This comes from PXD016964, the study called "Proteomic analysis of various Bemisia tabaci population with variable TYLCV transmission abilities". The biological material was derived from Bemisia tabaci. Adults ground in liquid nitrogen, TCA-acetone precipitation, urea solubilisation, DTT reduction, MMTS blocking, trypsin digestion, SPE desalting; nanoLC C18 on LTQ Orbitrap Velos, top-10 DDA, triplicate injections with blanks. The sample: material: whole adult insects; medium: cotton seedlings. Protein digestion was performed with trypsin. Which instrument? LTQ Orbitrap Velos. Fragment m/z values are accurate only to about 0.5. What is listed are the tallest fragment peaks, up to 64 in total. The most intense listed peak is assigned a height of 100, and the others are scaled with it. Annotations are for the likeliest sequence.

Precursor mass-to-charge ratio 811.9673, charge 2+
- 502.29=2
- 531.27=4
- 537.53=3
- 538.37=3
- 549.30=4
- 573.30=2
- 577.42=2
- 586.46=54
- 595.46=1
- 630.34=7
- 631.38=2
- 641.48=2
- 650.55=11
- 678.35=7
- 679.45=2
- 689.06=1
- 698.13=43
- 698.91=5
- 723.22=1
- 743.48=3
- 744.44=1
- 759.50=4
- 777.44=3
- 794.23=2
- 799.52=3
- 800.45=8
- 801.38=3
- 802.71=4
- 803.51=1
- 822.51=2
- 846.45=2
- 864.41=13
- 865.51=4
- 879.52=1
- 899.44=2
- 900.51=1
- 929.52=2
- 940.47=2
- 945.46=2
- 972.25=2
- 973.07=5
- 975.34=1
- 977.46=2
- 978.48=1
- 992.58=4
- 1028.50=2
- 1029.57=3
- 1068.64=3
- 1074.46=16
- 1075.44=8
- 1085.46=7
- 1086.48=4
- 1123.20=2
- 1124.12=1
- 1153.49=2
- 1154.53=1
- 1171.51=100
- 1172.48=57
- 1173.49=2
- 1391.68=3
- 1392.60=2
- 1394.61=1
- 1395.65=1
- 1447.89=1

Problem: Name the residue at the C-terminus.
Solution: Arginine, symbol R.

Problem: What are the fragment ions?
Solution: 549.30: b5; 586.46: y11 2+; 650.55: y12 2+; 678.35: y6; 679.45: y6 iso1; 759.50: b7; 777.44: y7; 864.41: y8; 865.51: y8 iso1; 1074.46: y10; 1075.44: y10 iso1; 1171.51: y11; 1172.48: y11 iso1; 1391.68: b13; 1392.60: b13 iso1

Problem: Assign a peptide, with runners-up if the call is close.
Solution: (pyro)-QLVKPPISVFGLEGR - 0.99